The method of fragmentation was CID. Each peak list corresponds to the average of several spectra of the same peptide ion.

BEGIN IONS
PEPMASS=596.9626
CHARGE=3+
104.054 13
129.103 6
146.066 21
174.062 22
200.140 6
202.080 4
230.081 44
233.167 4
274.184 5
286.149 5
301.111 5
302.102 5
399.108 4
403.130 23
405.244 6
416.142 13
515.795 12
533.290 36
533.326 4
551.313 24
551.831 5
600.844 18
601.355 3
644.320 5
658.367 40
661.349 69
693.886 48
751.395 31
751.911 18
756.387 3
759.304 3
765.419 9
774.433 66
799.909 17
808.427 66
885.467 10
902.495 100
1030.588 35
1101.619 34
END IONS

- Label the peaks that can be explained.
  274.184 (y2 +VR) | 533.290 (y4 +QM) | 661.349 (y5 +Q) | 774.433 (y6 +I) | 902.495 (y7 +Q) | 1030.588 (y8 +K) | 515.795 (y8²⁺) | 1101.619 (y9 +A) | 551.313 (y9²⁺) | 600.844 (y10²⁺ +V) | 658.367 (y11²⁺ +D) | 693.886 (y12²⁺ +A) | 751.395 (y13²⁺ +D) | 808.427 (y14²⁺ +N) | 174.062 (b1 +[+42.0106]-M) | 403.130 (b3 +ND) | 759.304 (b7) | 644.320 (y5-NH3) | 885.467 (y7-NH3) | 799.909 (y14-NH3²⁺) | 146.066 (a1) | 200.140 (internal AK) | 202.080 (internal ND-CO) | 230.081 (internal ND) | 301.111 (internal NDA) | 302.102 (internal DAD) | 416.142 (internal NDAD) | 104.054 (imm M) | 601.355 (y10²⁺ 13C)

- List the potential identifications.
  [+42.0106]-MNDADVAKQIQQMVR
Probability correct: 99%

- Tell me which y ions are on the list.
  y2, y4, y5, y6, y7, y8, y9, y10, y11, y12, y13 and y14.

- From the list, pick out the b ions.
  b1, b3 and b7.